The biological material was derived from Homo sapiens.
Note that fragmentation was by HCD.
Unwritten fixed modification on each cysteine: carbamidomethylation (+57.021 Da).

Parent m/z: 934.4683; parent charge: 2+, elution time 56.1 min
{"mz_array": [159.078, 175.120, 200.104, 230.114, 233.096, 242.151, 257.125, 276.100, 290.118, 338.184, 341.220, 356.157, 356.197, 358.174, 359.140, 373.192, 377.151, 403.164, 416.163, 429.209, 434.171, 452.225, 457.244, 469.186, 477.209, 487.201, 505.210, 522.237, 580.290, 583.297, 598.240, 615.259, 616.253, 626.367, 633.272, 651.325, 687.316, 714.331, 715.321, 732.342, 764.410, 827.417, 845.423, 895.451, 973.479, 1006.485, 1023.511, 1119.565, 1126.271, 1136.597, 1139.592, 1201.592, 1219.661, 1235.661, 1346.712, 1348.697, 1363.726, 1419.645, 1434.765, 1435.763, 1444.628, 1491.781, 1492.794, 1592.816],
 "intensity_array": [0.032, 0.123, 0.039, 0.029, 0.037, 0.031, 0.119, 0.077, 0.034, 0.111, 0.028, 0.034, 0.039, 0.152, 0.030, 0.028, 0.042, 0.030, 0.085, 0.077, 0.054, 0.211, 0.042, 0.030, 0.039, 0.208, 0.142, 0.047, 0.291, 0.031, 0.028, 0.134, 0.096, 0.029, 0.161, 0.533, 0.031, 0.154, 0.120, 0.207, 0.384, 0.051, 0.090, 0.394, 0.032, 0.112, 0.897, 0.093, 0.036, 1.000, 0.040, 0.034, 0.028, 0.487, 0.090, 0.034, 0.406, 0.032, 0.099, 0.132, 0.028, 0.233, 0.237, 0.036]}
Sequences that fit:
1. SGMTGAQVIQMLAQNYR - 99%
Calculated mass: 1866.9080 Da
Matched intensity: 92%
Cleavages seen: 14 of 16
Protein's organism: Homo sapiens
Assigned peaks:
159.078 internal TG
175.120 y1
200.104 internal AQ
230.114 internal TGA
233.096 internal MT
242.151 internal IQ
257.125 internal GAQ
276.100 b3
290.118 internal GMT
338.184 y2
341.220 internal QVI
356.197 internal GAQV
358.174 internal TGAQ
359.140 b4-H2O
373.192 internal IQM
377.151 b4
416.163 b5-H2O
434.171 b5
452.225 y3
477.209 internal AQNY
487.201 b6-H2O
505.210 b6
580.290 y4
615.259 b7-H2O
633.272 b7
651.325 y5
714.331 b8-H2O
715.321 b8-NH3
732.342 b8
764.410 y6
827.417 b9-H2O
845.423 b9
895.451 y7
973.479 b10
1006.485 y8-NH3
1023.511 y8
1119.565 y9-NH3
1136.597 y9
1235.661 y10
1346.712 y11-NH3
1363.726 y11
1434.765 y12
1435.763 y12 isotope
1491.781 y13
1492.794 y13 isotope
1592.816 y14